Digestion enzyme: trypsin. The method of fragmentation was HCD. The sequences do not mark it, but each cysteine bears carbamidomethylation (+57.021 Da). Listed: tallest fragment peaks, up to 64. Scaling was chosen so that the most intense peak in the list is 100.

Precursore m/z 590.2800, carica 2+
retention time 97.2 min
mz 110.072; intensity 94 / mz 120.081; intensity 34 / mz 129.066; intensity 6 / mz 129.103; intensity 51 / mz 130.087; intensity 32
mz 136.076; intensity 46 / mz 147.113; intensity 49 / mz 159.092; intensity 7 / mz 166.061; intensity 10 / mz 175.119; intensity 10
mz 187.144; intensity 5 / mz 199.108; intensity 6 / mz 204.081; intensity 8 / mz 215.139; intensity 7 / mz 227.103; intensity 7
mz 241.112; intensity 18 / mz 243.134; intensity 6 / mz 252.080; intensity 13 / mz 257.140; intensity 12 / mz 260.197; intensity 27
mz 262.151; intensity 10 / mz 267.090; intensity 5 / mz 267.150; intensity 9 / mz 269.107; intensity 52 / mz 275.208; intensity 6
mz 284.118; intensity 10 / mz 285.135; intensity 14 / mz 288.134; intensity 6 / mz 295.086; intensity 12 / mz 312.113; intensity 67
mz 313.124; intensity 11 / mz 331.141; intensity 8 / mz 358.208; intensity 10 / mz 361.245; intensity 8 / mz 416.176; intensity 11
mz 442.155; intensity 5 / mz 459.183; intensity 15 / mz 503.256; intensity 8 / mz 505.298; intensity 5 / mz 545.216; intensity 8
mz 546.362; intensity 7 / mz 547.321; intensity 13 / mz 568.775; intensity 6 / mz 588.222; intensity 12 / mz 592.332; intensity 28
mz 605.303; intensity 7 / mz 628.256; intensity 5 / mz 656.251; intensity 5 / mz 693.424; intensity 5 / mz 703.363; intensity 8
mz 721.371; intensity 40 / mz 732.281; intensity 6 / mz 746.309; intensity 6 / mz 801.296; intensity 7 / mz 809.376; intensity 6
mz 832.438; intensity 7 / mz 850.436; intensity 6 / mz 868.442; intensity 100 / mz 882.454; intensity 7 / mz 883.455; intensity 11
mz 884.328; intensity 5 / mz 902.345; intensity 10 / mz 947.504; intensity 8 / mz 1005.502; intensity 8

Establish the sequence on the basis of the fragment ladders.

Precursor m/z = 590.2800, charge = 2+, neutral mass = 1178.545 Da.

y ions read from the C-terminal end; the starting point is water plus a proton (19.018):
y1 147.113: +128.095 = K
y2 260.197: +113.084 = L/I
y3 361.245: +101.048 = T
y5 505.298: +144.053 = perhaps G + S (order unknown)
y6 592.332: +87.034 = S
y7 721.371: +129.039 = E
y8 868.442: +147.071 = F
y9 1005.502: +137.060 = H
From the last y ion to the intact peptide (MH+): 174.05 = maybe S + S

b series, N-terminal end first, starting from the mass of a proton (1.007):
b(n) 312.113: +311.106 = an open gap
b(n) 459.183: +147.070 = F
b(n) 588.222: +129.039 = E
b(n) 732.281: +144.059 = perhaps G + S (order unknown)

b 732.281 plus y 505.298 differs from the neutral mass plus two protons by 57.02 = G
b 732.281 plus y 361.245 differs from the neutral mass plus two protons by 87.03 = S

That gives {174.05}HFESGSTLK; these steps do not settle the rest. Leu and Ile weigh the same, so both are written L.

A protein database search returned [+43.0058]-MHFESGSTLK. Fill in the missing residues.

Gap 174.05 -> [+43.0058]-M (174.046)
The whole peptide comes to 1178.539 Da, against 1178.545 measured.

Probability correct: 0.99
Fragment assignments: 147.113 y1+; 260.197 y2+; 361.245 y3+; 505.298 y5+; 592.332 y6+; 721.371 y7+; 868.442 y8+; 1005.502 y9+; 503.256 y9++; 312.113 b2+; 459.183 b3+; 588.222 b4+; 732.281 b6+; 129.103 y1-H2O+; 130.087 y1-NH3+; 703.363 y7-H2O+; 850.436 y8-H2O+; 801.296 b7-H2O+; 902.345 b8-H2O+; 284.118 a2+; 187.144 internal-TL-CO; 215.139 internal-TL; 257.140 internal-HF-CO; 285.135 internal-HF; 110.072 H immonium; 120.081 F immonium